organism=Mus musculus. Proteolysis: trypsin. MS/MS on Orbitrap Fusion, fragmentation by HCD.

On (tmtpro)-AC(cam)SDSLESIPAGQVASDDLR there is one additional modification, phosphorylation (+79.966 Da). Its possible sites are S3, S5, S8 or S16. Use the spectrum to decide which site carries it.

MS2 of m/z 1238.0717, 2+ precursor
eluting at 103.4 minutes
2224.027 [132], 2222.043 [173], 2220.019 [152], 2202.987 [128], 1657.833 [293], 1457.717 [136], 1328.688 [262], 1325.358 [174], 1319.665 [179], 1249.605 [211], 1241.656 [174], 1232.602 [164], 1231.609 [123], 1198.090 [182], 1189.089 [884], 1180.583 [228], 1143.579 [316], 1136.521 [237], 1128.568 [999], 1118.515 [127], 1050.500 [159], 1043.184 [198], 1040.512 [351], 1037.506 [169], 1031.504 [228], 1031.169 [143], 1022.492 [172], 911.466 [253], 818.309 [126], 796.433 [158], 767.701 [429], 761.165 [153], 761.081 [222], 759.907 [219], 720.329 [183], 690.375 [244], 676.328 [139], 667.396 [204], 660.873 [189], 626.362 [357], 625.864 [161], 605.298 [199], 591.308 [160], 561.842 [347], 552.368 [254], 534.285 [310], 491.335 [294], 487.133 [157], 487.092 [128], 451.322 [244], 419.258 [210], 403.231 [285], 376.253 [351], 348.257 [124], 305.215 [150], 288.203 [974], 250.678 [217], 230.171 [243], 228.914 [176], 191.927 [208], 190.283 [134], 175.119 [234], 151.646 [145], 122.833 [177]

The modification is located at S3, i.e. (tmtpro)-AC(cam)S(ph)DSLESIPAGQVASDDLR. The signal assigned to b_4 at 818.309 and y_16 at 1657.833 is compatible with S3 and not with S5. The fragment evidence, y_13 at 1328.688, y_14 at 1457.717 and y_16 at 1657.833, agrees with S3 but not with S8. Supporting ion data: y_11 at 1128.568, y_13 at 1328.688 and y_16 at 1657.833. Fit: S3, not S16.

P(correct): 0.98
Marked peaks: y_1 = 175.119 | y_2 = 288.203 | y_3 = 403.231 | y_5 = 605.298 | y_6 = 676.328 | y_10 = 1031.504 | y_11 = 1128.568 | y_12 = 1241.656 | y_13 = 1328.688 | y_14 = 1457.717 | y_16 = 1657.833 | b_1 = 376.253 | b_4 = 818.309 | b_4-H3PO4 = 720.329 | b_8-H3PO4 = 1136.521 | b_9-H3PO4 = 1249.605 | a_1 = 348.257 | precursor-H3PO4(2+) = 1189.089 | whole tag = 305.215